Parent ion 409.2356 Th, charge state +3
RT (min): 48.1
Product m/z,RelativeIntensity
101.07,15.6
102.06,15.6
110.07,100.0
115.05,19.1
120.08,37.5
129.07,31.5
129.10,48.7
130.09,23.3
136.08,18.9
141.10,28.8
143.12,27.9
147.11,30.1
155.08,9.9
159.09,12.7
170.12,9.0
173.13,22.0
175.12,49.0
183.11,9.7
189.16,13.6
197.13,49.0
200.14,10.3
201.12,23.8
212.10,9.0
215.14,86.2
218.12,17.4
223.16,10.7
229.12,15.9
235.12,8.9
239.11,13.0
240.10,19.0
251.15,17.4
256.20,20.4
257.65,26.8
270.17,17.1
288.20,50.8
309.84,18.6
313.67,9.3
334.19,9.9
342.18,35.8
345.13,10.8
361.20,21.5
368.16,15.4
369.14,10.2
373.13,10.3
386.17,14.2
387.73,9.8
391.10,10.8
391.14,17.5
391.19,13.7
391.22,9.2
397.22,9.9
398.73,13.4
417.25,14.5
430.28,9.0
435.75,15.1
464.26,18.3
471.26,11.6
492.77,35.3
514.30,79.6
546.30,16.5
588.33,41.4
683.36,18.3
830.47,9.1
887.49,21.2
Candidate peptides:
1. LDQK[GG]LPELR (99%)
Theoretical neutral mass: 1224.6826 Da
Mass error: +1.9 ppm
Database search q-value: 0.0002
Species: Homo sapiens
Assignments: 101.07 (Q immonium), 102.06 (E immonium), 175.12 (y1), 201.12 (a2), 229.12 (b2), 257.65 (y4^2), 288.20 (y2), 417.25 (y3), 514.30 (y4)

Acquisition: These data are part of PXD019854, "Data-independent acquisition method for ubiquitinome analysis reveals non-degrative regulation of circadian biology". Biological source: Homo sapiens. Protease for the digest: trypsin. Instrument and fragmentation method: Q Exactive, HCD.